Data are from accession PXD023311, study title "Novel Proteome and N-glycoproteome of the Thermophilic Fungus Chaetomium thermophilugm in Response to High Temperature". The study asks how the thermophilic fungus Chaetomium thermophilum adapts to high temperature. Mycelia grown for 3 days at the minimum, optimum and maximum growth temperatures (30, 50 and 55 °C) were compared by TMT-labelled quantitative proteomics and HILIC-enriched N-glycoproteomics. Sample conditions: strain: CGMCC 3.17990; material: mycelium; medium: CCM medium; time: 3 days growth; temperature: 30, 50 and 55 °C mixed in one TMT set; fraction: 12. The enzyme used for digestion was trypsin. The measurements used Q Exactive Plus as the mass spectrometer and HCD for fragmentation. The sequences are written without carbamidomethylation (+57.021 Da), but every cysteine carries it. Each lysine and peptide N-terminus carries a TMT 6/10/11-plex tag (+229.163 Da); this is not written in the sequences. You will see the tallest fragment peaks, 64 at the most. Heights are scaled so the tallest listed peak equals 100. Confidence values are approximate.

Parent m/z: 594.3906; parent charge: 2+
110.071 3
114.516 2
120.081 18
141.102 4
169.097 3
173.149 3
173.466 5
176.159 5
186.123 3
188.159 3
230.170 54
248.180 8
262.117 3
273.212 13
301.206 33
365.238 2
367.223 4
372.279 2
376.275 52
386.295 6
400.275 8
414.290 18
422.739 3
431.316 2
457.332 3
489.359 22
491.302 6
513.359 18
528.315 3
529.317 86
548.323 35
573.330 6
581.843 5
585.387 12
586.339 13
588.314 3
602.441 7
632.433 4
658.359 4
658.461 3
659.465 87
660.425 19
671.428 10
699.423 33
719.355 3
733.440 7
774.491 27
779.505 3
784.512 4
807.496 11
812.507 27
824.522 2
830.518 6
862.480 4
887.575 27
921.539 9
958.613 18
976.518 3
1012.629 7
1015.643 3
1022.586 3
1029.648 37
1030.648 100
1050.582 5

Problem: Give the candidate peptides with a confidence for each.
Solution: ALN[Deamidated]GLIK
Chance of being right: 0.99
Not ruled out: none close

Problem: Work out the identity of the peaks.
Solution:
230.170	whole tag
273.212	a1
301.206	b1
376.275	y1
386.295	a2
414.290	b2
489.359	y2
529.317	b3
585.387	precursor-H2O(2+)
586.339	b4
602.441	y3
659.465	y4
671.428	a5
699.423	b5
774.491	y5
784.512	a6
812.507	b6
887.575	y6

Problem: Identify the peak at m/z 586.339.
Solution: At m/z 586.339 the ion is b4, which denotes the first 4 residues (ALNG), charge 1+.

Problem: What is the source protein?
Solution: Glutathione S-transferase-like protein (CTHT_0011210, G0S0T9, Chaetomium thermophilum), residues 135 to 141.

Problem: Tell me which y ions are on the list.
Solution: y1, y2, y3, y4, y5 and y6.